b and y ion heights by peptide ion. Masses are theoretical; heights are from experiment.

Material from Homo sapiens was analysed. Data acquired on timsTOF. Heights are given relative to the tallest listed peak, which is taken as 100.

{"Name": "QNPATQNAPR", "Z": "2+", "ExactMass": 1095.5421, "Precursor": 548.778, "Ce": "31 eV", "data": [[272.172, 64, "y2"], [343.209, 38, "y3"], [457.252, 52, "y4"], [585.310, 22, "y5"], [686.358, 49, "y6"], [757.395, 45, "y7"], [854.448, 100, "y8"], [968.491, 16, "y9"]]}

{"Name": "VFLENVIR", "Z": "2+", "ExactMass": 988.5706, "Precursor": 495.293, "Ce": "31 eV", "data": [[247.144, 6, "b2"], [288.203, 3, "y2"], [360.228, 1, "b3"], [387.271, 3, "y3"], [489.271, 1, "b4"], [501.314, 19, "y4"], [603.314, 1, "b5"], [630.357, 55, "y5"], [702.382, 1, "b6"], [743.441, 100, "y6"], [815.466, 1, "b7"], [890.509, 24, "y7"]]}

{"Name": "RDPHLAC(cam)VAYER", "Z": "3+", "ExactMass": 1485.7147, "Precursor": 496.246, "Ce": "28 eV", "data": [[253.627, 27, "b4++"], [272.135, 100, "b2"], [304.162, 6, "y2"], [310.169, 31, "b5++"], [319.169, 8, "y5++"], [345.688, 27, "b6++"], [369.188, 25, "b3"], [399.184, 17, "y6++"], [425.703, 41, "b7++"], [467.225, 17, "y3"], [475.237, 12, "b8++"], [491.245, 11, "y8++"], [506.247, 81, "b4"], [510.756, 8, "b9++"], [538.262, 66, "y4"], [559.774, 10, "y9++"], [608.301, 53, "y10++"], [619.331, 6, "b5"], [637.330, 62, "y5"], [690.368, 5, "b6"], [797.361, 82, "y6"], [850.399, 6, "b7"], [868.398, 34, "y7"], [949.467, 11, "b8"], [981.482, 47, "y8"], [1020.504, 8, "b9"], [1118.541, 4, "y9"]]}

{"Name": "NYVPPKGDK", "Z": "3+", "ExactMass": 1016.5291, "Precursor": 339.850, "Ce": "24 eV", "data": [[319.161, 45, "y3"], [321.184, 75, "y6++"], [447.256, 35, "y4"], [474.235, 42, "b4"], [544.309, 100, "y5"], [641.362, 33, "y6"]]}

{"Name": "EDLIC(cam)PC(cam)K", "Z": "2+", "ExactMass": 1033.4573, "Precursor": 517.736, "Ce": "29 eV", "data": [[245.077, 47, "b2"], [307.143, 38, "y2"], [358.161, 53, "b3"], [404.196, 100, "y3"], [471.245, 30, "b4"], [564.227, 85, "y4"], [631.276, 35, "b5"], [677.311, 33, "y5"], [728.328, 27, "b6"], [790.395, 33, "y6"], [888.359, 17, "b7"], [905.422, 52, "y7"]]}

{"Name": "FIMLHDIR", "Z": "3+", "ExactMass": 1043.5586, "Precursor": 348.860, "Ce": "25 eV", "data": [[270.648, 100, "y4++"], [288.203, 75, "y2"], [403.230, 58, "y3"], [540.289, 63, "y4"], [653.373, 31, "y5"], [784.413, 67, "y6"]]}